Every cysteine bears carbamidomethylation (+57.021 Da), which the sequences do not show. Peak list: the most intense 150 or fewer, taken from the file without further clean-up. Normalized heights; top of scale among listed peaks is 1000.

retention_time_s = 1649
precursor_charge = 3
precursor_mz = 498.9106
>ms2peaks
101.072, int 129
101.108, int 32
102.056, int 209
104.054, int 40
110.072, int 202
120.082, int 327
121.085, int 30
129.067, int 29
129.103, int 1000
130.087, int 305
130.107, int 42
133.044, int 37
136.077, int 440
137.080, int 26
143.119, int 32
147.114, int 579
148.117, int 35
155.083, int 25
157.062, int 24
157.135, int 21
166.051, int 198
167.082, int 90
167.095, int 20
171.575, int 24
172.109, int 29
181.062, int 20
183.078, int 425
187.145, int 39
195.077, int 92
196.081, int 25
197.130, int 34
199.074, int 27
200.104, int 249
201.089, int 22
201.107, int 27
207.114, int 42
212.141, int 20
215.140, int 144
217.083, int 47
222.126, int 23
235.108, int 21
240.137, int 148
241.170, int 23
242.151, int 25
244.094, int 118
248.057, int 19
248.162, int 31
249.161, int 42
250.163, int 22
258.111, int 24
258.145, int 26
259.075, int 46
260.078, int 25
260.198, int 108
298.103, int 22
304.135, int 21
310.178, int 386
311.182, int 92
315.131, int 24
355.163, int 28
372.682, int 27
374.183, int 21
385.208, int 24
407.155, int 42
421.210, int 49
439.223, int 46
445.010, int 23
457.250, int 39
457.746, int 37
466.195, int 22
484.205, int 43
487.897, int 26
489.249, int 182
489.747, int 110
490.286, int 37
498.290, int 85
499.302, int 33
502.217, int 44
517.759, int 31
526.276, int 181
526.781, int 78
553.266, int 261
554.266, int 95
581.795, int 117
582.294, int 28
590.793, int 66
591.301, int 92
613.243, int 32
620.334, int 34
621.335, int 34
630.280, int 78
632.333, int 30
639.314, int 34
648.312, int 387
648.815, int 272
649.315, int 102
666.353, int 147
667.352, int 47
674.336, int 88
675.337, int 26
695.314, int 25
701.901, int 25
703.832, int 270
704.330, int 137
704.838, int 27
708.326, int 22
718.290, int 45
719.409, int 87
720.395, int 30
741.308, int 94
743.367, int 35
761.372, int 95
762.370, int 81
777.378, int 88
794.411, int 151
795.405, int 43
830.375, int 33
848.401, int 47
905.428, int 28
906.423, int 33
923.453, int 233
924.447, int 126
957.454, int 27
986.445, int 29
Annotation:
- y1, 147.114
- y2, 310.178
- y3, 439.223
- y4, 553.266
- y5, 666.353
- y6, 794.411
- y7, 923.453
- y8++, 526.276
- y9++, 590.793
- y10++, 648.312
- b2, 200.104
- b3, 315.131
- y1-H2O, 129.103
- y1-NH3, 130.087
- y3-H2O, 421.210
- y6-NH3, 777.378
- y7-H2O, 905.428
- y7-NH3, 906.423
- y8-NH3++, 517.759
- y9-H2O++, 581.795
- y10-H2O++, 639.314
- y11-NH3++, 703.832
- b2-NH3, 183.078
- b3-NH3, 298.103
- a2, 172.109
- int. EK-H2O, 240.137
- int. QL, 242.151
- int. QD, 244.094
- int. EQ, 258.111
- int. EK, 258.145
- int. DEKE, 502.217
- imm. Q, 101.072
- imm. K, 101.108
- imm. E, 102.056
- imm. Y, 136.077
- y1-H2O isotope, 130.107
- imm. Y isotope, 137.080
- y1 isotope, 148.117
- b2 isotope, 201.107
- y2 isotope, 311.182
- y8++ isotope, 526.781
- y4 isotope, 554.266
- y9-H2O++ isotope, 582.294
- y9++ isotope, 591.301
- y10++ isotope, 648.815
- y10++ 2nd isotope, 649.315
- y5 isotope, 667.352
- y11-NH3++ isotope, 704.330
- y11-NH3++ 2nd isotope, 704.838
Proposed sequence: AQDEKEQLNEYK
Match confidence: near certain
Modified residues: none; Monoisotopic mass: 1493.6998 Da; Precursor mass error: +6.8 ppm; Bond coverage: 10 of 11; Protein's organism: Homo sapiens; Neutral mass: 1493.710 Da; Residues whose order the peaks leave open: A1-Q2

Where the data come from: The sample is from Homo sapiens. Experimental condition: material: cell line. MS2 fragmentation method: HCD.